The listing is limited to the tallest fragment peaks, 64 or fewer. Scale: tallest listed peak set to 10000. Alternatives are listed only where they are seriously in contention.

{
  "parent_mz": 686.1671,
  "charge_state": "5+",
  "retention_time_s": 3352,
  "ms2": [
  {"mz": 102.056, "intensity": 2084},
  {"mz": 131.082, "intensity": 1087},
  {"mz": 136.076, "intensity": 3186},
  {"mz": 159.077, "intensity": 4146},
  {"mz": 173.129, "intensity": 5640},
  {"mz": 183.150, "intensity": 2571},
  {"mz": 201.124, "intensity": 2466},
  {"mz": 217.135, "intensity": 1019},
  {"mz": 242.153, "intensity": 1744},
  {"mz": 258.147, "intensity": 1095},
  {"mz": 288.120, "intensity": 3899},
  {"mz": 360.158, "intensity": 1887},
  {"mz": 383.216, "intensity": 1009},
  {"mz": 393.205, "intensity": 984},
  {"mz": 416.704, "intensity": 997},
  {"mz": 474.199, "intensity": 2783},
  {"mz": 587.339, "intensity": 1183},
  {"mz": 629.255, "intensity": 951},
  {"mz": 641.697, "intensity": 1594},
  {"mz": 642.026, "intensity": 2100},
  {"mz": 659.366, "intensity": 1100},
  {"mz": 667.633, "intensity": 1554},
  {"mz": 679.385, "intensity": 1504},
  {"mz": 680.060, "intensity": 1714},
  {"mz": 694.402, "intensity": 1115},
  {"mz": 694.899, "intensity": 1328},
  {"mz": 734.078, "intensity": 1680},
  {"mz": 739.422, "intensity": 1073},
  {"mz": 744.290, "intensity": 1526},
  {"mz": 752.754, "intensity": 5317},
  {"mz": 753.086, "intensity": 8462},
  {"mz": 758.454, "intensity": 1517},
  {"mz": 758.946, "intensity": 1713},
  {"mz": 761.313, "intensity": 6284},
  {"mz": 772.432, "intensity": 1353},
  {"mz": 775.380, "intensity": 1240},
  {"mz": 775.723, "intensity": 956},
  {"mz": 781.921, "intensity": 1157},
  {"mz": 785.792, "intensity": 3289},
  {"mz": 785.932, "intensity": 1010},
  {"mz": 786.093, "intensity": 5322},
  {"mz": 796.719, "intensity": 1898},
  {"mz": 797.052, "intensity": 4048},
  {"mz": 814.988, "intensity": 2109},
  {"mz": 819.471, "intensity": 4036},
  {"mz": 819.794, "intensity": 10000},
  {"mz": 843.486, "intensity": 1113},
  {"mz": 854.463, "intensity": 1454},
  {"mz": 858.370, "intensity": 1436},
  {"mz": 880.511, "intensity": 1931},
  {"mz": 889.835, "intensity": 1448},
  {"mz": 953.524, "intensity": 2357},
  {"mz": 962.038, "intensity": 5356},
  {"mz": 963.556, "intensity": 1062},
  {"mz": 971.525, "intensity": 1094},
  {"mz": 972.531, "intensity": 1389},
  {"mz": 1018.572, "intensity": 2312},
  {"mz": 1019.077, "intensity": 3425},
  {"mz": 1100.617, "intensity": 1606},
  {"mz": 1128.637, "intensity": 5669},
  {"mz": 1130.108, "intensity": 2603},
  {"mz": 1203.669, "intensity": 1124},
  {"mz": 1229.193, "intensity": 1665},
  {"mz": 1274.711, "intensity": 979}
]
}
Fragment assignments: y3 at 383.216 | y6 at 739.422 | y7 at 854.463 | y8 at 953.524 | y10 at 1203.669 | y11 at 1274.711 | y12^2+ at 694.402 | y13^2+ at 758.454 | y14^2+ at 814.988 | y15^2+ at 880.511 | y15^3+ at 587.339 | y16^2+ at 962.038 | y16^3+ at 641.697 | y17^2+ at 1018.572 | y17^3+ at 679.385 | y19^2+ at 1128.637 | y19^3+ at 752.754 | y20^3+ at 785.792 | y21^3+ at 819.471 | b2 at 159.077 | b3 at 288.120 | b7 at 761.313 | b8 at 858.370 | b6-H2O at 629.255 | b7-NH3 at 744.290 | a2 at 131.082 | internal TVG at 258.147 | internal PFD at 360.158 | internal PFDN at 474.199 | imm E at 102.056 | imm Y at 136.076 | y16^3+ iso1 at 642.026 | y12^2+ iso1 at 694.899 | y19^3+ iso1 at 753.086 | y17^2+ iso1 at 1019.077
Interpretation: TGEPFDNPITVGYIYMLKLAHLVDDKIHAR
Probability correct: 50%
Lower-ranked matches: TGEPFDNPITVGYLYMLKLAHLVDDKIHAR - 50%
The I/L forms fit the peaks equally well.
Observed mass: 3425.799 Da

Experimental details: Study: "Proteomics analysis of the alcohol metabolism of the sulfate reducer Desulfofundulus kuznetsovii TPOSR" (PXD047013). The analysed material came from Desulfofundulus sp. TPOSR. Recorded for this sample: strain: TPOSR (DSM 110707); genome: GCF_011393055.1; material: cells; treatment: lactate (20 mM) as electron donor; time: mid-exponential phase. The peptides come from proteins digested with trypsin. Fragmentation by HCD; spectra measured on Orbitrap Exploris 480.